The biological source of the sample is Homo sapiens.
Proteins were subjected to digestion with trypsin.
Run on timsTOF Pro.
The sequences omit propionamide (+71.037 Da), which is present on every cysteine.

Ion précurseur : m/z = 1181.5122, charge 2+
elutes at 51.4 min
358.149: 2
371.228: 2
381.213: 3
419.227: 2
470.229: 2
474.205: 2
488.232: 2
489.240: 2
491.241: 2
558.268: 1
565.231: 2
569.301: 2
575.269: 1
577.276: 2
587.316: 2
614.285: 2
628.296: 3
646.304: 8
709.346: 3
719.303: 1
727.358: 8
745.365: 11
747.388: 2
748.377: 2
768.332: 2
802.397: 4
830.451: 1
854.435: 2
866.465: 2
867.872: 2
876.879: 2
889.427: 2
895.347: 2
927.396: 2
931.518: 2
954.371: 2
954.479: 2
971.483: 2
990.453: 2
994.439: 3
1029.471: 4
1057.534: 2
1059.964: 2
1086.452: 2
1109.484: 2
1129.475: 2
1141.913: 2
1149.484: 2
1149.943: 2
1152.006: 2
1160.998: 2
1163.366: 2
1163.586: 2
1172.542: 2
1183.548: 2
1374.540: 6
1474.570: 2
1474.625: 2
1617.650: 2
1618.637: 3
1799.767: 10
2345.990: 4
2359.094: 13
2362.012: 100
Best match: SGTELSAVGSVCSDADCQEYAK (prob. 0.99)
Elemental formula: C95H152N26O40S2
Mass error: -0.1 ppm
Intensity explained: 59%
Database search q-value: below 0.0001
Taxon: Homo sapiens
Labelled peaks:
371.228  int(LSAV)
381.213  y3+
470.229  b5-H2O+
488.232  b5+
575.269  b6+
628.296  b7-H2O+
646.304  b7+
727.358  b8-H2O+
745.365  b8+
802.397  b9+
889.427  b10+
927.396  y7+
994.439  y18++
1109.484  y20++
1129.475  y21-NH3++
1374.540  y11+
1617.650  y14+
2362.012  p+